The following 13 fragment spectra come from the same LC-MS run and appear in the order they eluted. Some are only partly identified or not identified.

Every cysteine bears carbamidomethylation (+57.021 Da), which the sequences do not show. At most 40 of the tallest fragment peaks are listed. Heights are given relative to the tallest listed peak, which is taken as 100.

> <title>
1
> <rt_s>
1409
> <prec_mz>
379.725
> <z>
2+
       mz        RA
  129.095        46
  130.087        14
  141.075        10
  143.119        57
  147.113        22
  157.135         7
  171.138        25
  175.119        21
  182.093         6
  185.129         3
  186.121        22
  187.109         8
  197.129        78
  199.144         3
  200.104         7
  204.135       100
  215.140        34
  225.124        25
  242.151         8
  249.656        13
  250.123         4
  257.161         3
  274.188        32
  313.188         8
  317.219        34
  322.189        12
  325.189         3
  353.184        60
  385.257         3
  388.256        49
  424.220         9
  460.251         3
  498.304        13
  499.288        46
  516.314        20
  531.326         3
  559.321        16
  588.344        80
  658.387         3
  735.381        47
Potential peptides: {"ELQALGK": 0.98}
Calculated monoisotopic mass: 757.4334 Da
Cleavages seen: 5 of 6
Residues the ladder does not order: E1-L2
Peak labels: y1-NH3 = 130.087, y1 = 147.113, AL-CO internal = 157.135, AL internal = 185.129, y4-NH3++ = 186.121, y2-NH3 = 187.109, QA internal = 200.104, y2 = 204.135, a2 = 215.140, b2-H2O = 225.124, LQ internal = 242.151, LQA internal = 313.188, y3 = 317.219, b3-H2O = 353.184, y4 = 388.256, b4-H2O = 424.220, y5-NH3 = 499.288, y5 = 516.314

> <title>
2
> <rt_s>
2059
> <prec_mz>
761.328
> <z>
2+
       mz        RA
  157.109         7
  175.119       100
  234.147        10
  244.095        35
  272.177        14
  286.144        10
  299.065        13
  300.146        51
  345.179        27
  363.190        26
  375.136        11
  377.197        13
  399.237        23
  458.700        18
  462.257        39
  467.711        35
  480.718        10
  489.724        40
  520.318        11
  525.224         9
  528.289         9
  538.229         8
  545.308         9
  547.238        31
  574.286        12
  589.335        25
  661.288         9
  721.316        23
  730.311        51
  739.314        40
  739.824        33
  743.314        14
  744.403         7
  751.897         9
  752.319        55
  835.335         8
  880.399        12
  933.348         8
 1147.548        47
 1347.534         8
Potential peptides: not identified

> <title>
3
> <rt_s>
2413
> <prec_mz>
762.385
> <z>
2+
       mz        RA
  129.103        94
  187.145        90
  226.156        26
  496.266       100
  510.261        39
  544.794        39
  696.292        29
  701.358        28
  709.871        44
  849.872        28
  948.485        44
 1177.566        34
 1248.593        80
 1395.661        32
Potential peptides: {"KFANDEALQAGFGR": 0.90}
Calculated monoisotopic mass: 1522.7528 Da
Cleavages seen: 4 of 13
Residues the ladder does not order: N4-D5, E6-R14
Peak labels: y9 = 948.485, y11 = 1177.566, y12 = 1248.593, y13 = 1395.661

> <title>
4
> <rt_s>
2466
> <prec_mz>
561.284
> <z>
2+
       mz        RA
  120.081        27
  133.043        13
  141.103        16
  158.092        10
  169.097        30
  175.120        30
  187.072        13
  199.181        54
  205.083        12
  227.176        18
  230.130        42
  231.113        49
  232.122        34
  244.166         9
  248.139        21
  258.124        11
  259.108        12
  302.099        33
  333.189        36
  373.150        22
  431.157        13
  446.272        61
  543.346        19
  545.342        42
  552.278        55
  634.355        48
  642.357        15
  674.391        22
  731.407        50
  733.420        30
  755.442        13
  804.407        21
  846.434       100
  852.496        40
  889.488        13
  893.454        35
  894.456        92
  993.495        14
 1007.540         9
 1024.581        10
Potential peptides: unassigned

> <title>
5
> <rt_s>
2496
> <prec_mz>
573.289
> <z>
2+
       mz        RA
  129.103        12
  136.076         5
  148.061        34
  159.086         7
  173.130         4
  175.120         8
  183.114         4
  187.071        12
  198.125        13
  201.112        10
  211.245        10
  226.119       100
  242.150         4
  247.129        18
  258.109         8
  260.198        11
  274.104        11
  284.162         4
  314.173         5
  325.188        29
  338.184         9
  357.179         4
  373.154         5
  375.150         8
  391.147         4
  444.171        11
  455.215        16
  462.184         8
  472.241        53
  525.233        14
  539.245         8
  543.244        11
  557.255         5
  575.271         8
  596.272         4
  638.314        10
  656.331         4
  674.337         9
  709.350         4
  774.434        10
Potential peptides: {"LSTSDAVPQVE": 0.90}
Calculated monoisotopic mass: 1144.5612 Da
Cleavages seen: 4 of 10
Residues the ladder does not order: L1-A6, P8-Q9
Peak labels: y1 = 148.061, a2 = 173.130, b2-H2O = 183.114, y2 = 247.129, SDA internal = 274.104, b3-H2O = 284.162, VPQ internal = 325.188, y3-H2O = 357.179, TSDA internal = 375.150, STSD internal = 391.147, y4-NH3 = 455.215, y4 = 472.241, b6-H2O = 557.255, b6 = 575.271, b7-H2O = 656.331, b7 = 674.337

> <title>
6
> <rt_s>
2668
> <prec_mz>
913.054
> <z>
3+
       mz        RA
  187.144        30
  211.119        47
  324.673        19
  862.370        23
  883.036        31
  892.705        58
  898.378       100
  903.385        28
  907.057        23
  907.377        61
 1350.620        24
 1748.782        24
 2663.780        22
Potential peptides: not identified

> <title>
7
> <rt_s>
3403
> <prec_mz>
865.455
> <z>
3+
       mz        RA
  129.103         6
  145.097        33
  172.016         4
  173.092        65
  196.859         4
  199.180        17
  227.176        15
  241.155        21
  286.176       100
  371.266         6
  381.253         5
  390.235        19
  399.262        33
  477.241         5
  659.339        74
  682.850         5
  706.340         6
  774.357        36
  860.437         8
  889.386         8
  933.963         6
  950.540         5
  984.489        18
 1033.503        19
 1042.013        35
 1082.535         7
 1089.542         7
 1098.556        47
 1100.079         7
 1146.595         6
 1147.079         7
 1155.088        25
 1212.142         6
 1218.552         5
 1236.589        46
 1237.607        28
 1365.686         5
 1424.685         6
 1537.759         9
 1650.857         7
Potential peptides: unassigned

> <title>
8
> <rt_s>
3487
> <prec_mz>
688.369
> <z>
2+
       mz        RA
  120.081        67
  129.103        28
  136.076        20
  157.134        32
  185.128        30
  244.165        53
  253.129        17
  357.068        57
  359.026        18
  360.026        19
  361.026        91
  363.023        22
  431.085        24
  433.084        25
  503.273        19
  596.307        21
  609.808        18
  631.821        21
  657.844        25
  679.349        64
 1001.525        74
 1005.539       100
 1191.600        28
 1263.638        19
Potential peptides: unknown

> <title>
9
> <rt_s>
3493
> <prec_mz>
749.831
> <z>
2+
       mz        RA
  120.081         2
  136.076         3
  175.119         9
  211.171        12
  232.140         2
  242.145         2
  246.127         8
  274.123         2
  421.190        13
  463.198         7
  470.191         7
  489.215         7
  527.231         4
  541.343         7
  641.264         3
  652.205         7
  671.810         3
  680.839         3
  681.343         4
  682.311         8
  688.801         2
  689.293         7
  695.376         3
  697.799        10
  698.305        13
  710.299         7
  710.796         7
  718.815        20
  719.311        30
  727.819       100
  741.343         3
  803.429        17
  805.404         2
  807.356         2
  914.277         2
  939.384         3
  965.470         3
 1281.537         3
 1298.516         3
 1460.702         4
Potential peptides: no confident match

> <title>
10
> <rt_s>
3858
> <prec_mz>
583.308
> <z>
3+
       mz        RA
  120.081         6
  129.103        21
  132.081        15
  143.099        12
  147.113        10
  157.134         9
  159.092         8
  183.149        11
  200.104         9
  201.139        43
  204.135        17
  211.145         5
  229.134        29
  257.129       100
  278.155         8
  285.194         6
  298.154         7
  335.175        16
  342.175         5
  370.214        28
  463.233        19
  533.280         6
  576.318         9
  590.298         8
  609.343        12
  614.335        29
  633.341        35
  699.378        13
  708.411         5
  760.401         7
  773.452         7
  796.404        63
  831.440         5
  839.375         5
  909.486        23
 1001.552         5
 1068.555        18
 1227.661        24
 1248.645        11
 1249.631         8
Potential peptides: no reliable match

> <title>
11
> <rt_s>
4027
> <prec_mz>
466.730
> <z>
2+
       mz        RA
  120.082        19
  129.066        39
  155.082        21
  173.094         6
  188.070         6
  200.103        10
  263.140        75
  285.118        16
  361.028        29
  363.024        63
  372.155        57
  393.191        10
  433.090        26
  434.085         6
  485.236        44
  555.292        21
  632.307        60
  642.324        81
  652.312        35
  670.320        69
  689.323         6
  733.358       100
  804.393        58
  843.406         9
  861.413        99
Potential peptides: no reliable match

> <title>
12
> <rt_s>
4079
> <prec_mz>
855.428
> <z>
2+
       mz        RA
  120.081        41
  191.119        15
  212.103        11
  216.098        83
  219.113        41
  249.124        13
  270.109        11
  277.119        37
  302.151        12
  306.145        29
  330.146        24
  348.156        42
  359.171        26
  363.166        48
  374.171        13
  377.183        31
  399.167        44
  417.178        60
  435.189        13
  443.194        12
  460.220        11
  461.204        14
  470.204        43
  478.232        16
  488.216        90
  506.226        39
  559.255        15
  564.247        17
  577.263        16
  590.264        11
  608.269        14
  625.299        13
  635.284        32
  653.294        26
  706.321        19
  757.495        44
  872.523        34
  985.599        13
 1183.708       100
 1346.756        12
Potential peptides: unidentified

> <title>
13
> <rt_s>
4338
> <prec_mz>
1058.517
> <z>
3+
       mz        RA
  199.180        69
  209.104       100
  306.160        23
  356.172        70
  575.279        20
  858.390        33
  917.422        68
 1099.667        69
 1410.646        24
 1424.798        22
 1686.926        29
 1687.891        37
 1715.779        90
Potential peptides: {"LIESAINGMLTSLDPHSSYLNPEAAQDMR": 0.60, "other": 0.40}
Peak labels: a2 = 199.180, y2 = 306.160, y15++ = 858.390, y8 = 917.422, y15 = 1715.779

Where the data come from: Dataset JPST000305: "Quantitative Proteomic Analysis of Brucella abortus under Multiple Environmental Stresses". Biological source: Brucella abortus. Experimental condition: strain: 104-M; material: cells. Digestion was done with trypsin. The instrument used was Q Exactive.